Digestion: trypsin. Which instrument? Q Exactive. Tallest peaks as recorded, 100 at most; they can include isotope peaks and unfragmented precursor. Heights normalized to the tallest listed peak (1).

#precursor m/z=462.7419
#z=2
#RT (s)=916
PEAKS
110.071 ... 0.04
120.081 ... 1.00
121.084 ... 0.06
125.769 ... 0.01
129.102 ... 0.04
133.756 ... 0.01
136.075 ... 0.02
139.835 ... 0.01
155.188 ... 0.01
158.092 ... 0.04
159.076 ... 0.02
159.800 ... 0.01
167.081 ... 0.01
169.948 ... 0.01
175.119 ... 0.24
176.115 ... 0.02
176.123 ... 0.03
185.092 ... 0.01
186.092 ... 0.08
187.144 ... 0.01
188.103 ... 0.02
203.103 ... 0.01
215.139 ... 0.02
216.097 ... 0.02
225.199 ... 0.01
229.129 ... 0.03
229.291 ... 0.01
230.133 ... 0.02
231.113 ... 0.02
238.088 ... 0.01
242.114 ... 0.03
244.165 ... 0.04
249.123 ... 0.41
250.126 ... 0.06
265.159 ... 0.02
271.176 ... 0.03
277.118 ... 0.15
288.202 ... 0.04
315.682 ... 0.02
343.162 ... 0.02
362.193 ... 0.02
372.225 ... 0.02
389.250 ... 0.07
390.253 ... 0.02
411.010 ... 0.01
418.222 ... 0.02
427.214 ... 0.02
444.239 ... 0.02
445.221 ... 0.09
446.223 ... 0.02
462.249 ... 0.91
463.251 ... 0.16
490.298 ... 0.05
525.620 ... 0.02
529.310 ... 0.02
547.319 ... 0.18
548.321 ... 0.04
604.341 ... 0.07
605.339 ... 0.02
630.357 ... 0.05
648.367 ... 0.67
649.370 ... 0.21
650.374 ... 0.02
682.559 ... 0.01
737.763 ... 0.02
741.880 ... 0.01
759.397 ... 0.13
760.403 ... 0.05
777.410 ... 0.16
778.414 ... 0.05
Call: FETGTTLR (near certain)
Modifications: none; Chemical formula: C40H65N11O14; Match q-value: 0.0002; Order taken from the database: none
Assignments: immonium F = 120.081; immonium F isotope = 121.084; y1-NH3+ = 158.092; int(TG) = 159.076; y1+ = 175.119; y1+ isotope = 176.123; int(TT-H2O) = 185.092; int(TL-CO) = 187.144; int(TT) = 203.103; int(TL) = 215.139; a2+ = 249.123; a2+ isotope = 250.126; y5-H2O++ = 265.159; y2-NH3+ = 271.176; b2+ = 277.118; y2+ = 288.202; y6-H2O++ = 315.682; y3-NH3+ = 372.225; y3+ = 389.250; y3+ isotope = 390.253; y4+ = 490.298; y5-H2O+ = 529.310; y5+ = 547.319; y5+ isotope = 548.321; y6-H2O+ = 630.357; y6+ = 648.367; y6+ isotope = 649.370; y6+ 2nd isotope = 650.374; y7-H2O+ = 759.397; y7-H2O+ isotope = 760.403; y7+ = 777.410; y7+ isotope = 778.414